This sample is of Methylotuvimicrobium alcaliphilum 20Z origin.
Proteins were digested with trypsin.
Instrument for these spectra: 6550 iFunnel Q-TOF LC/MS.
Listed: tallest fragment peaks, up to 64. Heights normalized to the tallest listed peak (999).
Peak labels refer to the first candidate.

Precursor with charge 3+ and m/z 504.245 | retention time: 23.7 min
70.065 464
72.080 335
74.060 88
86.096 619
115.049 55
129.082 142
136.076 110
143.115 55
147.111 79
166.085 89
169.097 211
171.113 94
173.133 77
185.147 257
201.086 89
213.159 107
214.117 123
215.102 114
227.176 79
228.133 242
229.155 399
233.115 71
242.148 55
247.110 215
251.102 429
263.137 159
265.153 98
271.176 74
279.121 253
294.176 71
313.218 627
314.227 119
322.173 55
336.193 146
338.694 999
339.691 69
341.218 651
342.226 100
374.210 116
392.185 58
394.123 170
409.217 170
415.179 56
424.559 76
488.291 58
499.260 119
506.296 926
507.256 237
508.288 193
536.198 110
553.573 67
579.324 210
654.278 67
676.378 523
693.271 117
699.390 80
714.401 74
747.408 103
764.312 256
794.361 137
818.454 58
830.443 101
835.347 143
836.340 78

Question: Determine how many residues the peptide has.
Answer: 14 residues.

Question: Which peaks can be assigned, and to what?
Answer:
- y3+ +AYR, 409.217
- y4+ +V, 508.288
- y5+ +A, 579.324
- y6+ +P, 676.378
- y6++, 338.694
- y7+ +A, 747.408
- y7++, 374.210
- y8+ +A, 818.454
- b3+ +DYD, 394.123
- b6+ +VEA, 693.271
- b7+ +A, 764.312
- b8+ +A, 835.347
- a2+, 251.102
- internal AAA, 214.117
- internal AVA, 242.148
- internal DVEA, 415.179
- imm P, 70.065
- imm V, 72.080
- imm Y, 136.076

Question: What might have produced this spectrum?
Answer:
1. DYDVEAAAPAVAYR: 0.90

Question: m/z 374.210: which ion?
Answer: m/z 374.210 is labelled y7++, which refers to the last 7 residues (APAVAYR), charge 2+.